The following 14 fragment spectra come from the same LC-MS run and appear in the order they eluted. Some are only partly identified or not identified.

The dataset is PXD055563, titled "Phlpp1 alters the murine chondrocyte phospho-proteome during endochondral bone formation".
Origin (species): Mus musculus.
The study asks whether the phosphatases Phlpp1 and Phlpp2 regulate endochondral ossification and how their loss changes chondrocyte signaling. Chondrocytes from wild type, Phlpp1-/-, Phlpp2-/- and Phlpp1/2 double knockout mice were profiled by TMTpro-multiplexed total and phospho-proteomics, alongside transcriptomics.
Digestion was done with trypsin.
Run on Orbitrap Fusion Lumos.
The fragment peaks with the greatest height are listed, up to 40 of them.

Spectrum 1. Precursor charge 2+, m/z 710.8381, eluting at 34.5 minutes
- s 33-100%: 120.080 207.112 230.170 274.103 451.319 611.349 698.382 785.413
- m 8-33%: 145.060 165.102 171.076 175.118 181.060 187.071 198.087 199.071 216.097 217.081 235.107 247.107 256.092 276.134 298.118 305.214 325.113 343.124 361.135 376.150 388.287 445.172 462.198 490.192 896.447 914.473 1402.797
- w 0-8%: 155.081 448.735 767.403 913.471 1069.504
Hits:
1. SGESFQSSC[Carbamidomethyl]K[TMTpro], probability 0.99
Explained intensity: 77%
Bonds covered: 8 of 9
Protein match: CCN family member 2 (Ccn2, P29268)
Protein positions: 111-120
Taxon: Mus musculus
Order not shown by the fragments: S1-G2
Fragment assignments: 120.080 (F immonium); 145.060 (b2); 187.071 (int. GE); 198.087 (int. QS-H2O); 199.071 (int. ES-H2O); 207.112 (int. SF-CO); 216.097 (int. QS); 217.081 (int. ES); 235.107 (int. SF); 256.092 (b3-H2O); 274.103 (b3); 276.134 (int. FQ); 305.214 (cleaved tag); 343.124 (b4-H2O); 361.135 (b4); 451.319 (y1); 490.192 (b5-H2O); 611.349 (y2); 698.382 (y3); 767.403 (y4-H2O); 785.413 (y4); 896.447 (y5-NH3); 913.471 (y5)

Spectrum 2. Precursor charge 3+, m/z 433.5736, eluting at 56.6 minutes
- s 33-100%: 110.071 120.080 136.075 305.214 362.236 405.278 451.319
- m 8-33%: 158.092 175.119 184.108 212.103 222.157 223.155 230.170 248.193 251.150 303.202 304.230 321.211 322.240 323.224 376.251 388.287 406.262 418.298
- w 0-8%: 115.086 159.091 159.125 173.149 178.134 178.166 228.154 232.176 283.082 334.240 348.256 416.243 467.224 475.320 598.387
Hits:
1. HLTDAYFK[TMTpro], probability 0.60
2. anything else, probability 0.40
Fragment assignments: 110.071 (H immonium); 120.080 (F immonium); 136.075 (Y immonium); 223.155 (a2); 251.150 (b2); 305.214 (cleaved tag); 451.319 (y1); 467.224 (b4); 598.387 (y2)

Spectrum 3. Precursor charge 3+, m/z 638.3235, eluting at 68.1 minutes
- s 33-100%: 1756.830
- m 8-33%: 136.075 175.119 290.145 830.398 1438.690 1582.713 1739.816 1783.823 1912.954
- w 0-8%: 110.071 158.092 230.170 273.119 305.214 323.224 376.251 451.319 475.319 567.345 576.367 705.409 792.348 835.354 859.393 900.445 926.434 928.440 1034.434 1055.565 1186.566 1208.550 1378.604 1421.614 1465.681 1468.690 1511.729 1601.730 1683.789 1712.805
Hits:
1. [TMTpro]-AVTELNEPLSNEDR with a sodium ion in place of a proton (+21.982 Da) (unlocalised), probability 0.90
Protein match: 14-3-3 protein eta (Ywhah, P68510)
Protein positions: 29-42
Taxon: Mus musculus
Fragment assignments: 158.092 (y1-NH3); 175.119 (y1); 273.119 (y2-NH3); 290.145 (y2); 305.214 (cleaved tag); 376.251 (b1); 475.319 (b2); 576.367 (b3); 705.409 (b4); 830.398 (y7); 1208.550 (y10); 1421.614 (y12-NH3); 1912.954 (precursor)

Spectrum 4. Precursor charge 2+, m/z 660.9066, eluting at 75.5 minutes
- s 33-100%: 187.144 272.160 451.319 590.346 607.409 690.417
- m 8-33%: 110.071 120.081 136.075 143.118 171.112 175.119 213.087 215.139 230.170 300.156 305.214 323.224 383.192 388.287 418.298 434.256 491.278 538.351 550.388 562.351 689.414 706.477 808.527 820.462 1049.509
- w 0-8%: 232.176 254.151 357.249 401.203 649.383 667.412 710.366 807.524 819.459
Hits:
1. TIGLETVGVK[TMTpro], probability 0.98
Explained intensity: 51%
Bonds covered: 7 of 9
Protein match: Thioredoxin reductase 1, cytoplasmic (Txnrd1, Q9JMH6)
Protein positions: 413-422
Taxon: Mus musculus
Order not shown by the fragments: T1-I2, L4-E5
Fragment assignments: 143.118 (int. IG-CO); 171.112 (int. IG); 187.144 (a2); 215.139 (b2); 254.151 (b3-H2O); 272.160 (b3); 300.156 (int. GLE); 305.214 (cleaved tag); 401.203 (int. GLET); 451.319 (y1); 550.388 (y2); 607.409 (y3); 706.477 (y4); 807.524 (y5)

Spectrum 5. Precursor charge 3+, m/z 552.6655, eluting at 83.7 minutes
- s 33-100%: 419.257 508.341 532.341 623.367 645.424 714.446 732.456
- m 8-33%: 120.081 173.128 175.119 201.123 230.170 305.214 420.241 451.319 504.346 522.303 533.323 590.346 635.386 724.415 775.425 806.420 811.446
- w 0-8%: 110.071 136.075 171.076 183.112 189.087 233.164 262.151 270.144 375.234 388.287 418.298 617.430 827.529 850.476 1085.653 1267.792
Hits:
1. [TMTpro]-NLISISTDGK[TMTpro], probability 0.99
Explained intensity: 72%
Bonds covered: 9 of 9
Protein match: Cytoplasmic dynein 1 intermediate chain 2 (Dync1i2, O88487)
Protein positions: 371-380
Taxon: Mus musculus
Termini: one end was not made by the enzyme
Order not shown by the fragments: none
Fragment assignments: 171.076 (int. ST-H2O); 173.128 (int. IS-CO); 183.112 (int. IS-H2O); 189.087 (int. ST); 201.123 (int. IS); 305.214 (cleaved tag); 419.257 (b1); 451.319 (y1); 504.346 (a2); 508.341 (y2); 532.341 (b2); 617.430 (a3); 623.367 (y3); 645.424 (b3); 714.446 (b4-H2O); 724.415 (y4); 732.456 (b4); 811.446 (y5); 827.529 (b5-H2O)

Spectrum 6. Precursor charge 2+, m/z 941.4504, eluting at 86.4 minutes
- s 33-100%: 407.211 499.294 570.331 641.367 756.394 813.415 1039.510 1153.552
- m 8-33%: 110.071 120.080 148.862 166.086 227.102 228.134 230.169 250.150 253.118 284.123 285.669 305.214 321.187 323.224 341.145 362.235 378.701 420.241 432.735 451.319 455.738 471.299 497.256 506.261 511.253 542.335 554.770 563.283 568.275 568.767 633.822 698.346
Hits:
1. [TMTpro]-GHAADGPENLEFSSF, probability 0.99
Explained intensity: 71%
Bonds covered: 13 of 14
Protein match: RNA-binding protein NOB1 (Nob1, Q8BW10)
Protein positions: 144-158
Taxon: Mus musculus
Termini: one end was not made by the enzyme
Order not shown by the fragments: F12-S13
Fragment assignments: 110.071 (H immonium); 120.080 (F immonium); 166.086 (y1); 227.102 (int. PE); 228.134 (int. NL); 253.118 (y2); 284.123 (int. GPE); 305.214 (cleaved tag); 341.145 (int. PEN); 362.235 (b1); 455.738 (b7++); 471.299 (a2); 499.294 (b2); 511.253 (b8-H2O++); 542.335 (a3); 568.275 (b9-H2O++); 568.767 (b9-NH3++); 570.331 (b3); 633.822 (b10++); 641.367 (b4); 698.346 (b11++); 756.394 (b5); 813.415 (b6); 1039.510 (b8); 1153.552 (b9)

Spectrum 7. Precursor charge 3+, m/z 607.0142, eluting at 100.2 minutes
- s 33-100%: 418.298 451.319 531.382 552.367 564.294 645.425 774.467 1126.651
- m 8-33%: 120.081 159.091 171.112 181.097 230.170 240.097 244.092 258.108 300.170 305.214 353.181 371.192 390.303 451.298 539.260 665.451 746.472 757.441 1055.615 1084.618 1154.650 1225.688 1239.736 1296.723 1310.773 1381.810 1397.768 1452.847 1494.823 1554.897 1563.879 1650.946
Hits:
1. EQLWLANEGLITK[TMTpro], probability 0.90
Explained intensity: 30%
Bonds covered: 5 of 12
Protein match: Ras GTPase-activating-like protein IQGAP1 (Iqgap1, Q9JKF1)
Protein positions: 739-751
Taxon: Mus musculus
Order not shown by the fragments: E1-Q2, W4-L10
Fragment assignments: 159.091 (W immonium); 240.097 (b2-H2O); 258.108 (b2); 305.214 (cleaved tag); 353.181 (b3-H2O); 371.192 (b3); 451.319 (y1); 539.260 (b4-H2O); 552.367 (y2); 665.451 (y3)

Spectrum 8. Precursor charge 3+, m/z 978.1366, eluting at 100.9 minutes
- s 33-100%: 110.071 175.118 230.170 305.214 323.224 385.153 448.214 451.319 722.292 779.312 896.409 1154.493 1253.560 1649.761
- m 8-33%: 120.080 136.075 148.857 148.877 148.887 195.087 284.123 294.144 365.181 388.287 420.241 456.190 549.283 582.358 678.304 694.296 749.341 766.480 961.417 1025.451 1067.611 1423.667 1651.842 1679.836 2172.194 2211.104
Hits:
1. [TMTpro]-Q[Ammonia-loss]LC[Carbamidomethyl]AEHGISPEGIVEEFATEGTDR, probability 0.35
2. anything else, probability 0.65
Fragment assignments: 110.071 (H immonium); 120.080 (F immonium); 175.118 (y1); 284.123 (int. PEG); 305.214 (cleaved tag); 448.214 (y4); 678.304 (y6); 749.341 (y7); 896.409 (y8); 1025.451 (y9); 1154.493 (y10); 1253.560 (y11); 1423.667 (y13); 1649.761 (y15); 1651.842 (a13); 1679.836 (b13)

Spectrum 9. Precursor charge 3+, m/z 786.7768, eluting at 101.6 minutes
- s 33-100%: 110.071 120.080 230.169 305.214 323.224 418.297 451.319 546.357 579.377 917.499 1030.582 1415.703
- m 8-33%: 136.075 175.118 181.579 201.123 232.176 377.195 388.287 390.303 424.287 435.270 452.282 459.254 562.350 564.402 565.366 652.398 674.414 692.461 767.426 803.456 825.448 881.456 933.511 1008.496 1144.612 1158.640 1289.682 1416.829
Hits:
1. [TMTpro]-LQQENLQMFTQLQK[TMTpro] as its M+1 isotope, probability 0.99
Explained intensity: 58%
Bonds covered: 11 of 13
Protein match: Serine/threonine-protein kinase Nek9 (Nek9, Q8K1R7)
Protein positions: 921-934
Taxon: Mus musculus
Order not shown by the fragments: F9-Q11
Fragment assignments: 120.080 (F immonium); 305.214 (cleaved tag); 390.303 (a1); 418.297 (b1); 451.319 (y1); 452.282 (y5-H2O++); 546.357 (b2); 562.350 (y2-NH3); 579.377 (y2); 674.414 (b3); 692.461 (y3); 803.456 (b4); 917.499 (b5); 1030.582 (b6); 1158.640 (b7); 1289.682 (b8)

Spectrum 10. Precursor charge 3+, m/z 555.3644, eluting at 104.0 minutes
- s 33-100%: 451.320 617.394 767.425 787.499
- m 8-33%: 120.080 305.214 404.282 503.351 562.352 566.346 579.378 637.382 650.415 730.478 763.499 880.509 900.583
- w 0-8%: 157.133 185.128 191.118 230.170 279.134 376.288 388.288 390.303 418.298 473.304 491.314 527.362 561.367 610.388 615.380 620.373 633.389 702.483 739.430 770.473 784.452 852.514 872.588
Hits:
1. [TMTpro]-VVNLGILAQK[TMTpro] as its M+1 isotope, probability 0.99
Explained intensity: 70%
Bonds covered: 9 of 9
Protein match: WD repeat domain 36 (Wdr36, Q3TAQ9)
Protein positions: 763-772
Taxon: Mus musculus
Order not shown by the fragments: none
Fragment assignments: 157.133 (int. LA-CO); 185.128 (int. LA); 305.214 (cleaved tag); 376.288 (a1); 404.282 (b1); 451.320 (y1); 503.351 (b2); 561.367 (y2-H2O); 562.352 (y2-NH3); 579.378 (y2); 617.394 (b3); 633.389 (y3-NH3); 650.415 (y3); 702.483 (a4); 730.478 (b4); 763.499 (y4); 770.473 (b5-NH3); 787.499 (b5); 872.588 (a6); 900.583 (b6)

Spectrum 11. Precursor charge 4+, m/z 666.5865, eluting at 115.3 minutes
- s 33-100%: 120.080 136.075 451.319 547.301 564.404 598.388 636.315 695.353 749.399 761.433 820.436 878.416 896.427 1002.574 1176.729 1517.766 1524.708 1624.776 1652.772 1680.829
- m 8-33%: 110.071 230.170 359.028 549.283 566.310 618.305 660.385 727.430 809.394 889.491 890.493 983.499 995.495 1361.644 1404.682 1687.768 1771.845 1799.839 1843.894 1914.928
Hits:
1. [TMTpro]-DESLAYYIENQFHEFK[TMTpro], carrying a sodium ion in place of a proton (+21.982 Da) at an undetermined site, probability 0.90
Protein match: Transferrin receptor protein 1 (Tfrc, Q62351)
Protein positions: 164-179
Taxon: Mus musculus
Fragment assignments: 110.071 (H immonium); 120.080 (F immonium); 136.075 (Y immonium); 451.319 (y1); 549.283 (b2); 598.388 (y2); 618.305 (b3-H2O); 636.315 (b3); 727.430 (y3); 749.399 (b4); 820.436 (b5); 983.499 (b6); 1404.682 (y8); 1517.766 (y9); 1524.708 (b10); 1624.776 (a11); 1652.772 (b11); 1680.829 (y10); 1771.845 (a12); 1799.839 (b12); 1843.894 (y11); 1914.928 (y12)

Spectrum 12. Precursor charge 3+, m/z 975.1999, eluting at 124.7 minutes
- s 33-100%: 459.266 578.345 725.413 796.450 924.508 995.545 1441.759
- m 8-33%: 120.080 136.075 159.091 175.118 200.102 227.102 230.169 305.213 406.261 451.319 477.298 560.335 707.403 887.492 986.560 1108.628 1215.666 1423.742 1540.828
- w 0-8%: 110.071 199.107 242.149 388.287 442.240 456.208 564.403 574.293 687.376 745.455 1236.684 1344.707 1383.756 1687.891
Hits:
1. [TMTpro]-GTATFAQALQSVPETQVSILDNGLR as its M+3 isotope, probability 0.85
2. anything else, probability 0.15
Explained intensity: 36%
Bonds covered: 10 of 24
Protein match: Cytochrome b-c1 complex subunit 1, mitochondrial (Uqcrc1, Q9CZ13)
Protein positions: 34-58
Taxon: Mus musculus
Order not shown by the fragments: G1-S11, T15-Q16, S18-I19, N22-L24
Fragment assignments: 120.080 (F immonium); 175.118 (y1); 305.213 (cleaved tag); 442.240 (y4-NH3); 456.208 (int. PETQ); 459.266 (y4); 574.293 (y5); 687.376 (y6); 887.492 (y8); 986.560 (y9); 1215.666 (y11); 1344.707 (y12); 1423.742 (y13-H2O); 1441.759 (y13); 1540.828 (y14); 1687.891 (b14-H2O)

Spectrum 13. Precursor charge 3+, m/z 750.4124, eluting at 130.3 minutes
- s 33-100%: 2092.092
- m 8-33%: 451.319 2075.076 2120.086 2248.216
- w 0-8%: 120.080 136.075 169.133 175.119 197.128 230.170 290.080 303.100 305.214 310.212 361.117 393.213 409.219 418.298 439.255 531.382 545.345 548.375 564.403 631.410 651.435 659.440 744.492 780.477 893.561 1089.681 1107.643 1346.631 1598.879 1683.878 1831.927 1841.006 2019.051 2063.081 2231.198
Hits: no peptide assigned

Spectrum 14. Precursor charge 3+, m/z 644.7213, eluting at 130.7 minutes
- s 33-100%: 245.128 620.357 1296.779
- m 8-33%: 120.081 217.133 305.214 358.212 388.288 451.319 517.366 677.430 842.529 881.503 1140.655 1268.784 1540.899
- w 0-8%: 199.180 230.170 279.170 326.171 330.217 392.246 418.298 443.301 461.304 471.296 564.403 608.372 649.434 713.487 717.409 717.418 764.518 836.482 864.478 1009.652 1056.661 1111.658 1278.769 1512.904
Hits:
1. [TMTpro]-SLDPFK[TMTpro]PFIIF, probability 0.99
Explained intensity: 71%
Bonds covered: 7 of 10
Protein match: Prolow-density lipoprotein receptor-related protein 1 (Lrp1, Q91ZX7)
Protein positions: 1264-1274
Taxon: Mus musculus
Termini: one end was not made by the enzyme
Order not shown by the fragments: L2-D3, P7-F8, I10-F11
Fragment assignments: 120.081 (F immonium); 217.133 (int. PF-CO); 245.128 (int. PF); 279.170 (y2); 305.214 (cleaved tag); 326.171 (int. LDP); 358.212 (int. PFI); 392.246 (b1); 471.296 (int. PFII); 608.372 (y7++); 620.357 (b3); 677.430 (int. PFK[TMTpro]); 717.409 (b4); 836.482 (a5); 864.478 (b5); 1268.784 (a6); 1278.769 (b6-H2O); 1296.779 (b6); 1512.904 (a8); 1540.899 (b8)